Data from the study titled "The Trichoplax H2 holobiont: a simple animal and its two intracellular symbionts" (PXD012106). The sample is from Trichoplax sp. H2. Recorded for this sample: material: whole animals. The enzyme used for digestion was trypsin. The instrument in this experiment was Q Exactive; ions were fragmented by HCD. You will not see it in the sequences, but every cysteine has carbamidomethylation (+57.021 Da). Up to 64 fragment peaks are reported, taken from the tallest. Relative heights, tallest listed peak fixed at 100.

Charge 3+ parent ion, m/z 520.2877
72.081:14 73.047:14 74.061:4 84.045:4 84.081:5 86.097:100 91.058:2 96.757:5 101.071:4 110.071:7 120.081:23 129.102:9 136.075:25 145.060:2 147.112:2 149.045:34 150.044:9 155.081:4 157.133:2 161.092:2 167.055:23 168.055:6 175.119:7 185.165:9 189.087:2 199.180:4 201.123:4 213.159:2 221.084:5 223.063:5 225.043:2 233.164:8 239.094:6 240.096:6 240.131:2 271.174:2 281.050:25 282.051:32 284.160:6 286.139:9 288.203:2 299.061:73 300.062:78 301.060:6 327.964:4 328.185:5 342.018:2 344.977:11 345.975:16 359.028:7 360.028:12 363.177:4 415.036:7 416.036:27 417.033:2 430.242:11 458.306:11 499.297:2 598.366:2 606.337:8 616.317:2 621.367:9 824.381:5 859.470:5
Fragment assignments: 147.112 = y1 +K, 74.061 = y1++, 606.337 = y5, 859.470 = y8 +PGV, 430.242 = y8++, 286.139 = b3 +GDL, 129.102 = y1-H2O, 145.060 = a2, 363.177 = int PHQ, 616.317 = int PGVPHQ, 72.081 = immonium V, 84.045 = immonium Q-NH3, 84.081 = immonium K-NH3, 86.097 = immonium L/I, 101.071 = immonium Q, 110.071 = immonium H
Possible identities:
  GDLITSLPGVPHQPK [0.35]
  VGSHITGGDIYGIIR selected as M+1 [0.15]
Observed mass: 1557.841 Da